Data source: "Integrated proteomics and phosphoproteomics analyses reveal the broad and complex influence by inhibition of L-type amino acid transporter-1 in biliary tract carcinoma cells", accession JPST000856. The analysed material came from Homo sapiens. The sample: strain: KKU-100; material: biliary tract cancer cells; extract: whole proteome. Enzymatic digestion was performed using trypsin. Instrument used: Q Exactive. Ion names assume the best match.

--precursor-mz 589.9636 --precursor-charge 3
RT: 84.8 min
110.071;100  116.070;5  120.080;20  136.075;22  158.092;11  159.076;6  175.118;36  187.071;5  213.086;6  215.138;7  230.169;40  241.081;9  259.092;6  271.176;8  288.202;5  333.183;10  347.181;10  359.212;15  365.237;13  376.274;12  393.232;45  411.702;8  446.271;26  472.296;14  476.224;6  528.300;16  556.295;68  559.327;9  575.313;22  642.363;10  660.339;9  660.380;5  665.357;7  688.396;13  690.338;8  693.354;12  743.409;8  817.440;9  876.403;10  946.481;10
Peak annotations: 175.118 is y1 +R, 288.202 is y2 +L, 446.271 is y4 +SA, 575.313 is y5 +E, 688.396 is y6 +L, 817.440 is y7 +E, 946.481 is y8 +E, 393.232 is b1 +[TMT6plex]-Y, 556.295 is b2 +Y, 693.354 is b3 +H, 347.181 is b3^2+, 411.702 is b4^2+ +E, 476.224 is b5^2+ +E, 158.092 is y1-NH3, 271.176 is y2-NH3, 365.237 is a1, 528.300 is a2, 665.357 is a3, 159.076 is int(SA), 241.081 is int(EE-H2O), 259.092 is int(EE), 110.071 is H immonium, 136.075 is Y immonium, 230.169 is cleaved tag
Rank 1: [TMT6plex]-YYHEEELESALR
Posterior probability: 0.99
PTMs: a TMT 6/10/11-plex tag on the N-terminus; Formula: C76[13C]4H119N18[15N]O26; Matched intensity: 77%; Backbone bonds with an ion: 10 of 11; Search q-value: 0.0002; Observed mass: 1766.869 Da